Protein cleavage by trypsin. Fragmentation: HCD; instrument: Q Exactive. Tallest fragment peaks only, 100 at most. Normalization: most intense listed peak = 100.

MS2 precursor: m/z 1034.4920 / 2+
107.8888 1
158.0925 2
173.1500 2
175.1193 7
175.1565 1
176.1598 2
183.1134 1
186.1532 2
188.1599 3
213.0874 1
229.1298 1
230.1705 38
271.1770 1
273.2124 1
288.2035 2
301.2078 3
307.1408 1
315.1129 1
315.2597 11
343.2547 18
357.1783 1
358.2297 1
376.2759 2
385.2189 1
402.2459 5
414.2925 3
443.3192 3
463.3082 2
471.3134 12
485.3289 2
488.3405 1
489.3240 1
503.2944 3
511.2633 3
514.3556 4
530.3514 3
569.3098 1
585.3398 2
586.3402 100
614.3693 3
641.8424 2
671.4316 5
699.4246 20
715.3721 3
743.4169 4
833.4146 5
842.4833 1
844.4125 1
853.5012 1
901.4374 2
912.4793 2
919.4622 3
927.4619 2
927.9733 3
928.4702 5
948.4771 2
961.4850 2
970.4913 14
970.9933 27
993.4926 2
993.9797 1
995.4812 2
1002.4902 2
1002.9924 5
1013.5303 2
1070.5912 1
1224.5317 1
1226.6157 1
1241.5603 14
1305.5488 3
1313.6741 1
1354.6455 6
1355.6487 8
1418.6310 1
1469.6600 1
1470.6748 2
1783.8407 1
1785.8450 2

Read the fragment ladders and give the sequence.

The 2+ precursor ion, m/z 1034.4920, has neutral mass 2066.969 Da.

With water plus a proton (19.018) as the starting point, the y ladder from the C-terminus reads:
y1 175.1193: +156.1015 = R
y2 288.2035: +113.0842 = L/I
y3 402.2459: +114.0424 = N
y4 503.2944: +101.0485 = T
MH+ exceeds the last y ion by 1564.68, corresponding to unidentified residues

b-ion series, N-terminus onward, starting at 1.007 (a proton):
b1 343.2547: +342.2474 = L/I with the terminal +229.16
b2 471.3134: +128.0587 = Q
b3 586.3402: +115.0268 = D
b4 699.4246: +113.0844 = L/I
b6 853.5012: +154.0766 = a gap (could be G + P, in either order)
b7 1013.5303: +160.0291 = C(+57.02)

The complement of y 503.2944 lies 552.16 from b 1013.5303: unidentified residues

These singly charged ions give only part of the sequence: (+229.16)-LQDL<gap 154.0766>C(+57.02)<gap 552.16>TNLR. Read L as L or I.

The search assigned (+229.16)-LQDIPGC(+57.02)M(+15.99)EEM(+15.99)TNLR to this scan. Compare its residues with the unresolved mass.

- PG: calculated 154.074, observed 154.0766
- M(+15.99)EEM(+15.99): calculated 552.156, observed 552.16
Calculated mass 2066.964 Da; observed 2066.969 Da.

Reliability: 99%
Peaks accounted for: y1+ = 175.1193, y2+ = 288.2035, y3+ = 402.2459, y4+ = 503.2944, b1+ = 343.2547, b2+ = 471.3134, b3+ = 586.3402, b4+ = 699.4246, b6+ = 853.5012, b7+ = 1013.5303, y1-NH3+ = 158.0925, y2-NH3+ = 271.1770, y3-NH3+ = 385.2189, y6-CH4SO+ = 715.3721, y7-CH4SO+ = 844.4125, b3-NH3+ = 569.3098, b10-CH4SO+ = 1354.6455, a1+ = 315.2597, a2+ = 443.3192, a4+ = 671.4316, prec-CH4SO++ = 1002.4902, internal-PGC(+57.02) = 315.1129, internal-QDI = 357.1783, cleaved tag = 230.1705, b10-CH4SO+ iso1 = 1355.6487